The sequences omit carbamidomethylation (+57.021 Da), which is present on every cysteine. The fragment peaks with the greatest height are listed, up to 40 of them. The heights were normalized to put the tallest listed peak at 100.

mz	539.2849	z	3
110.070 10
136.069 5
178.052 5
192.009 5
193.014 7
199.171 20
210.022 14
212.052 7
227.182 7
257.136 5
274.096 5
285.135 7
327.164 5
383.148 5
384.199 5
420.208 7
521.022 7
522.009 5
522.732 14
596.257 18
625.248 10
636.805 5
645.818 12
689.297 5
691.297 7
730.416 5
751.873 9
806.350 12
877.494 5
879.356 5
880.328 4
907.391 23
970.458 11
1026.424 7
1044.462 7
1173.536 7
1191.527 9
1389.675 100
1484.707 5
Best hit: LIVVFHTDGVDSGEK, 99%
Modifications: none
Precursor mass error: +4.7 ppm
Share of listed intensity explained: 57%
Cleavages seen: 7 of 14
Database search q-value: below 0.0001
Protein's organism: Mus musculus
Observed mass: 1614.833 Da
Order not fixed by the main ion series: D8-D11, S12-K15
Peak labels: 110.070 (Imm-H) | 285.135 (int(FH)) | 384.199 (int(VFH)) | 420.208 (y4) | 522.732 (y10(2+)) | 596.257 (y11(2+)) | 636.805 (y12-H2O(2+)) | 751.873 (y14(2+)) | 806.350 (y8) | 907.391 (y9) | 1044.462 (y10) | 1173.536 (y11-H2O) | 1191.527 (y11) | 1389.675 (y13)

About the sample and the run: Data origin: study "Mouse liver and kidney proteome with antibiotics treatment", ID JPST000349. This sample is of Mus musculus origin. Liver and kidney membrane fractions (crude and plasma membrane), digested and analysed on a TripleTOF 5600 in information-dependent acquisition mode. Recorded for this sample: material: kidney. Protein cleavage by trypsin. Instrument | TripleTOF 5600.